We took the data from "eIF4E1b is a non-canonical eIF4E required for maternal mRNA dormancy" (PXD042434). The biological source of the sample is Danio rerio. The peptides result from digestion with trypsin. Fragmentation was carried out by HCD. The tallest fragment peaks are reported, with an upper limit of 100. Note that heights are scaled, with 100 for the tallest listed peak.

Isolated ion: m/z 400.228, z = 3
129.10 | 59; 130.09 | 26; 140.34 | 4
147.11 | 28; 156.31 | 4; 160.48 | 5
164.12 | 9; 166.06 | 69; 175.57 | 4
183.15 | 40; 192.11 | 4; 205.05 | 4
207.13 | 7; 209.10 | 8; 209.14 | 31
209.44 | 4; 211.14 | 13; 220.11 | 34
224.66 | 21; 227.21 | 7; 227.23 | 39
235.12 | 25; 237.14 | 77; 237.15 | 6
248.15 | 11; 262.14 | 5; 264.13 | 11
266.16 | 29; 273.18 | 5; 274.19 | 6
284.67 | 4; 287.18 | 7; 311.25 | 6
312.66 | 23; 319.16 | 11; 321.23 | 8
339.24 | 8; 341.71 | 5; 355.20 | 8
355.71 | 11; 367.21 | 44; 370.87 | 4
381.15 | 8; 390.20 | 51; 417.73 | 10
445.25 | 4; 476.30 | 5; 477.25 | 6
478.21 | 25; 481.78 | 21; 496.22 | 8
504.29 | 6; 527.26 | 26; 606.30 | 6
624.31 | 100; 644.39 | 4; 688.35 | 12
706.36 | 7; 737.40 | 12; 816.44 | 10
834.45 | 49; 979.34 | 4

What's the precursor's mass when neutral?
1197.662 Da, obtained as 3 × (m/z − 1.00728).

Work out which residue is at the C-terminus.
That is lysine (K).

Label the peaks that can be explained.
147.11 is y1+ +K | 262.14 is y2+ +D | 319.16 is y3+ +G | 390.20 is y4+ +A | 527.26 is y5+ +H | 264.13 is y5++ | 624.31 is y6+ +P | 312.66 is y6++ | 737.40 is y7+ +L | 834.45 is y8+ +P | 417.73 is y8++ | 481.78 is y9++ +K | 367.21 is y10+++ +H | 237.14 is b2+ +VH | 129.10 is y1-H2O+ | 130.09 is y1-NH3+ | 606.30 is y6-H2O+ | 816.44 is y8-H2O+ | 445.25 is b4-NH3+ | 209.14 is a2+ | 183.15 is internal PL-CO | 207.13 is internal PH-CO | 209.10 is internal HA | 211.14 is internal PL | 235.12 is internal PH | 266.16 is internal HK | 339.24 is internal KPL | 381.15 is internal HAGD | 476.30 is internal HKPL | 478.21 is internal PHAGD

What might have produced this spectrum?
1) VHKPLPHAGDK - firm, 99%